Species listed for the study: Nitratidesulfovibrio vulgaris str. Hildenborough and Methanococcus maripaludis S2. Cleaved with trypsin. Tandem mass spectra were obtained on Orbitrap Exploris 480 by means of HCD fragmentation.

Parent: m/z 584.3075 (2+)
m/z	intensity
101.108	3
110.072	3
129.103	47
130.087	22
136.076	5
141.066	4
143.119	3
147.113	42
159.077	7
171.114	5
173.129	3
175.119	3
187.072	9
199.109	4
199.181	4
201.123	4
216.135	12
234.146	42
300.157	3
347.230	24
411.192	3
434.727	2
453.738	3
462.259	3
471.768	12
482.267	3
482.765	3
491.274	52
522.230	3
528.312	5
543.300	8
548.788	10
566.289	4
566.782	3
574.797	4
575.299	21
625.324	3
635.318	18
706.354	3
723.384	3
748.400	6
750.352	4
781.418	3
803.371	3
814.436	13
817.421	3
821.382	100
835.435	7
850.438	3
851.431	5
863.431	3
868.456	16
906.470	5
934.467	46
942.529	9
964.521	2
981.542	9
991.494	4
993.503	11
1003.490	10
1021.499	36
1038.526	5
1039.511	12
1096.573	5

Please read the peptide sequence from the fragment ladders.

The precursor's neutral mass is 1166.600 Da, given m/z 584.3075 and charge 2+.

Stepping through the y ions from the C-terminus, beginning from water plus a proton (19.018):
y1 147.113: +128.095 = K
y2 234.146: +87.033 = S
y3 347.230: +113.084 = L/I
y4 462.259: +115.029 = D
y5 625.324: +163.065 = Y
y6 781.418: +156.094 = R
y7 868.456: +87.038 = S
y8 981.542: +113.086 = L/I
y9 1096.573: +115.031 = D
From the end of the y ladder to the whole peptide (MH+): 71.03 = A

Series: b; read from: N-terminus; start: a proton (1.007):
b(n) 187.072: +186.065 = perhaps W, or A + D, or E + G (order unknown)
b(n) 300.157: +113.085 = L/I
b(n) 706.354: +406.197 = a gap, left open
b(n) 821.382: +115.028 = D
b(n) 934.467: +113.085 = L/I
b(n) 1021.499: +87.032 = S
Subtract the last b ion from the whole peptide (MH+, less water): 128.10 = K

The peptide matched here is ADLSRYDLSK; its mass is calculated as 1166.593 Da. The ladders do not distinguish L from I.

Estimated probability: 0.99
Peak identities: 101.108 = imm K, 129.103 = y1-H2O, 130.087 = y1-NH3, 136.076 = imm Y, 147.113 = y1, 159.077 = a2, 173.129 = int(LS-CO), 187.072 = b2, 201.123 = int(LS), 216.135 = y2-H2O, 234.146 = y2, 300.157 = b3, 347.230 = y3, 411.192 = b7 2+, 434.727 = y7 2+, 462.259 = y4, 482.267 = y8-H2O 2+, 482.765 = y8-NH3 2+, 491.274 = y8 2+, 522.230 = int(SRYD), 548.788 = y9 2+, 575.299 = p-H2O 2+, 625.324 = y5, 706.354 = b6, 781.418 = y6, 803.371 = b7-H2O, 821.382 = b7, 850.438 = y7-H2O, 851.431 = y7-NH3, 868.456 = y7, 906.470 = a8, 934.467 = b8, 964.521 = y8-NH3, 981.542 = y8, 993.503 = a9, 1003.490 = b9-H2O, 1021.499 = b9, 1096.573 = y9